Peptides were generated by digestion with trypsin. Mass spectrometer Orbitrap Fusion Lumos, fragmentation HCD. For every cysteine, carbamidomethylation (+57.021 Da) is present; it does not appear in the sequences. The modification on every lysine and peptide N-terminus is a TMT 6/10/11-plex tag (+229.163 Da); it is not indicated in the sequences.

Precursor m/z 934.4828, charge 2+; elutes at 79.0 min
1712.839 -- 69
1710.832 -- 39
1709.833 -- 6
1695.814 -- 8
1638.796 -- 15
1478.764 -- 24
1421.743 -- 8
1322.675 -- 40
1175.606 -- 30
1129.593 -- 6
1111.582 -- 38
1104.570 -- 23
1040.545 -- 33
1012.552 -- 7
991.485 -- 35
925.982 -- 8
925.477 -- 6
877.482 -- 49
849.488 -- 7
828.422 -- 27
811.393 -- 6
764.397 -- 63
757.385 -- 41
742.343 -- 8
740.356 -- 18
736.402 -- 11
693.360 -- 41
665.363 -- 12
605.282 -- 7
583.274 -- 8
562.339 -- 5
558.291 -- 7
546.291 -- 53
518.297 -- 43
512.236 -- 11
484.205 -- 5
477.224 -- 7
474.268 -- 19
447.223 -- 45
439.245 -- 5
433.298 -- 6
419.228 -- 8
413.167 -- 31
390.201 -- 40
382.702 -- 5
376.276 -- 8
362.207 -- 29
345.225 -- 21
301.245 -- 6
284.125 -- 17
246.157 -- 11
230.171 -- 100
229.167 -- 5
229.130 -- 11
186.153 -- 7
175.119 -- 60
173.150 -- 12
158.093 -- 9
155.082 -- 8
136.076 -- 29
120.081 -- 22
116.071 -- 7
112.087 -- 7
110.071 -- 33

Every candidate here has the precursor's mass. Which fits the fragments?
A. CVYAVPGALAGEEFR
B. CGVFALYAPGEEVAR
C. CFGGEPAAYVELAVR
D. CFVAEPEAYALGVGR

(B)
The number of matched b and y ions is 3 for A, 20 for B, 5 for C and 3 for D.

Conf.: near certain
Peak assignments:
112.087: immonium R-NH3
120.081: immonium F
136.076: immonium Y
155.082: internal-PG
158.093: y1-NH3
175.119: y1
229.130: y2-NH3
230.171: cleaved tag
246.157: y2
284.125: internal-PGE
345.225: y3
362.207: a1
390.201: b1
413.167: internal-PGEE
419.228: a2
447.223: b2
474.268: y4
512.236: internal-PGEEV
518.297: a3
546.291: b3
583.274: internal-PGEEVA
665.363: a4
693.360: b4
736.402: a5
740.356: y7-NH3
757.385: y7
764.397: b5
811.393: y8-NH3
828.422: y8
849.488: a6
877.482: b6
925.477: p-H2O(2+)
925.982: p-H2O(2+)+i
991.485: y9
1012.552: a7
1040.545: b7
1104.570: y10
1111.582: b8
1175.606: y11
1322.675: y12
1421.743: y13
1478.764: y14